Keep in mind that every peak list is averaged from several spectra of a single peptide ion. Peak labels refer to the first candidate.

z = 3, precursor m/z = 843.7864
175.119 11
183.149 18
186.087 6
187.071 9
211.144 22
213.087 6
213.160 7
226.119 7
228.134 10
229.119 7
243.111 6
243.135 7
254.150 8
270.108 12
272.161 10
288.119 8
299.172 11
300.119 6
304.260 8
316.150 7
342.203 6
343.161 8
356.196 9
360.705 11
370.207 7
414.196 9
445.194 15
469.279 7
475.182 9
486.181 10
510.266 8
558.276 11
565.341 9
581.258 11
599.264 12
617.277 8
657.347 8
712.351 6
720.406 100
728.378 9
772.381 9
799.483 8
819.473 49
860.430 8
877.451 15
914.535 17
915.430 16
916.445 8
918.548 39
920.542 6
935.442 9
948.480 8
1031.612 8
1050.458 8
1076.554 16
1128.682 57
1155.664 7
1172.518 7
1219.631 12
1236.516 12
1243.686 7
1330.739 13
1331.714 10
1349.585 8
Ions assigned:
- y1+, 175.119
- y4+, 510.266
- y6+, 720.406
- y6++, 360.705
- y7+, 819.473
- y8+, 918.548
- y9+, 1031.612
- y10+, 1128.682
- y11+, 1243.686
- y12+, 1330.739
- b2+, 187.071
- b3+, 288.119
- b6+, 617.277
- b3-H2O+, 270.108
- b5-H2O+, 486.181
- b6-H2O+, 599.264
- b7-H2O+, 712.351
- PL-CO internal, 183.149
- PL internal, 211.144
- DP internal, 213.087
- LV internal, 213.160
- IN[+0.9840] internal, 229.119
- SDP internal, 300.119
- IIN[+0.9840] internal, 342.203
Putative peptide: DATESIIN[+0.9840]ALAVSDPLVVPLSFTR
Reliability: almost certain, 99%
Chemical formula: C113H185N27O38
Calculated mass: 2528.3374 Da
Cleavages seen: 12 of 23
Taxon: Escherichia coli
Order taken from the database: D1-A2, E4-I6, I7-V12, P19-L20, S21-T23

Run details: Species of origin: Escherichia coli. Spectra were acquired by HCD fragmentation.